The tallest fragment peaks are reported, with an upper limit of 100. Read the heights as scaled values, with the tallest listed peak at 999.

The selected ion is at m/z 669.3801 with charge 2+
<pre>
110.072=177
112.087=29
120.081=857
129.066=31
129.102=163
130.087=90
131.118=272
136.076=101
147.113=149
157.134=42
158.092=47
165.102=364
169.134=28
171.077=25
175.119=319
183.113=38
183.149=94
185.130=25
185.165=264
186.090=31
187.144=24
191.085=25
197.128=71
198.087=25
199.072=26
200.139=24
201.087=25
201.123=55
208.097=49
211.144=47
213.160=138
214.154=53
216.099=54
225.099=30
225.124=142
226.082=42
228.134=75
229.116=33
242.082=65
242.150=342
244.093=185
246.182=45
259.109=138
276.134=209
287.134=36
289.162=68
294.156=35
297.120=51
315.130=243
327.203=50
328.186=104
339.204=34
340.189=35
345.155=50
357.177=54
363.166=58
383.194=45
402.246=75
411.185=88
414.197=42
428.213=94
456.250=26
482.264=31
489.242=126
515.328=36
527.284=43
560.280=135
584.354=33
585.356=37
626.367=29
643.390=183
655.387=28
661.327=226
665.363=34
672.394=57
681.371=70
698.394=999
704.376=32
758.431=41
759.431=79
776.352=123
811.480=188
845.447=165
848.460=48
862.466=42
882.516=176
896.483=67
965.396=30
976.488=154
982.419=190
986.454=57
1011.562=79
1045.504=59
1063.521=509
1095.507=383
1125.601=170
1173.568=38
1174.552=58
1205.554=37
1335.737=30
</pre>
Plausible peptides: {"VLNEAIPIQNAR": "near certain, 99%"}
Formula: C58H100N18O18
Calculated monoisotopic mass: 1336.7463 Da
Precursor error: -0.5 ppm
Bonds covered: 6 of 11
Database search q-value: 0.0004
Order taken from the database: V1-L2, P7-A11
Explained peaks:
698.394 → y(6)
175.119 → y(1)
185.165 → a(2)
315.130 → internal NEA
811.480 → y(7)
882.516 → y(8)
1125.601 → y(10)
213.160 → b(2)
428.213 → internal LNEA
1011.562 → y(9)
681.371 → y(6)-NH3
357.177 → internal LNE
297.120 → internal NEA-H2O
327.203 → b(3)
158.092 → y(1)-NH3
527.284 → b(5)
339.204 → internal PIQ
112.087 → Imm-R-NH3
456.250 → b(4)

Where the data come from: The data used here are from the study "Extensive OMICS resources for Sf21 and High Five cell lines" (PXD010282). The study covers Spodoptera frugiperda and Trichoplusia ni. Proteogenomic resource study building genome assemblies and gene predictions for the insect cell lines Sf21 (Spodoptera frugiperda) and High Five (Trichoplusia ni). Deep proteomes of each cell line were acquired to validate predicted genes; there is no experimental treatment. Sample conditions: strain: Sf21; material: cells; extract: tryptic peptides, high pH reversed-phase prefractionated; method: MaxQuant Andromeda peak list, HCD FTMS. Proteins were cut into peptides with trypsin. These are deconvoluted peaks, so an ion of higher charge, the precursor included, can appear at its 1+ m/z.